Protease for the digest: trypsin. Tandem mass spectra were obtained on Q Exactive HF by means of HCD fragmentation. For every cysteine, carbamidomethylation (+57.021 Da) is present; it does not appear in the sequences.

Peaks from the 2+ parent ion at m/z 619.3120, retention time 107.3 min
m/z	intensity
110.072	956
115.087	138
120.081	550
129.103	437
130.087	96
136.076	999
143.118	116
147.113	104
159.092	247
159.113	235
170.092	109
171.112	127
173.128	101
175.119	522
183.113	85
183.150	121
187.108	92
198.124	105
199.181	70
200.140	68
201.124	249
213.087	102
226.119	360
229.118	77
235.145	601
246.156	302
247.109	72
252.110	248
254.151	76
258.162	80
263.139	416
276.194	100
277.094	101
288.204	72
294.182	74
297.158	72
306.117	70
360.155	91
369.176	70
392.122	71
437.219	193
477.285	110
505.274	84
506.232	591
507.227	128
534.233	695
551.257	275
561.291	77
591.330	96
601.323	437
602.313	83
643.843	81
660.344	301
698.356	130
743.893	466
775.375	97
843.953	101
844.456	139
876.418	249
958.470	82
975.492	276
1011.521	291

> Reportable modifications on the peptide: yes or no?
Modifications to report: none.

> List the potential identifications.
VYVTDWLDAR (confidence 0.99)

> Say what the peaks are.
175.119 is y1 | 246.156 is y2 | 660.344 is y5 | 775.375 is y6 | 876.418 is y7 | 975.492 is y8 | 263.139 is b2 | 958.470 is y8-NH3 | 235.145 is a2 | 136.076 is Y immonium | 159.092 is W immonium

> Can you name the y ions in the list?
y1, y2, y5, y6, y7 and y8.

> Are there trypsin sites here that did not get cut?
There are none.